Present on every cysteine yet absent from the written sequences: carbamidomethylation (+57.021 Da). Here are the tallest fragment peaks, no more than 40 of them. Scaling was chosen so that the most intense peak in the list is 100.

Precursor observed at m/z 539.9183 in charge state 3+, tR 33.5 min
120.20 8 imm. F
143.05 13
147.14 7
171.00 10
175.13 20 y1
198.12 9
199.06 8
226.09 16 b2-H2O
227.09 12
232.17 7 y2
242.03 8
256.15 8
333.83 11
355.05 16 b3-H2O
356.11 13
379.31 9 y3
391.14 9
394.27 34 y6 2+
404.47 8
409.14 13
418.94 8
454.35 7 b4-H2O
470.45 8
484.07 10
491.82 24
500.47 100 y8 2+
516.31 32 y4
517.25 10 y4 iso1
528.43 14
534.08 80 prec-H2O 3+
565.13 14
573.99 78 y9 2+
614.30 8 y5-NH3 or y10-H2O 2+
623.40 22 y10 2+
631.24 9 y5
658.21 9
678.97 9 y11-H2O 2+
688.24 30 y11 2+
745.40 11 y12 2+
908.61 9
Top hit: QDEVFPDRDHFGR (99%)
Molecular formula: C70H100N22O23 | Mass error: -0.1 ppm | Explained intensity: 69% | Bonds covered: 11 of 12 | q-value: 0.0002 | Protein match: Carboxyl transferase domain protein (MSMEG_4717, A0R1D9) | Position in protein: 139-151 | Species: Mycolicibacterium smegmatis | Order not shown by the fragments: P6-D7

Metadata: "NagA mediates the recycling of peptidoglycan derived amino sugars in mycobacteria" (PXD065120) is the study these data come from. Sampled organism(s): Mycolicibacterium smegmatis. Experimental condition: material: whole cells; medium: Middlebrook 7H9; time: mid-exponential phase (OD600 0.8); genotype: nagA deletion mutant. Proteins were cut into peptides with trypsin. Acquisition was done on Orbitrap Fusion. Fragment masses are of low resolution, good to about 0.5 m/z.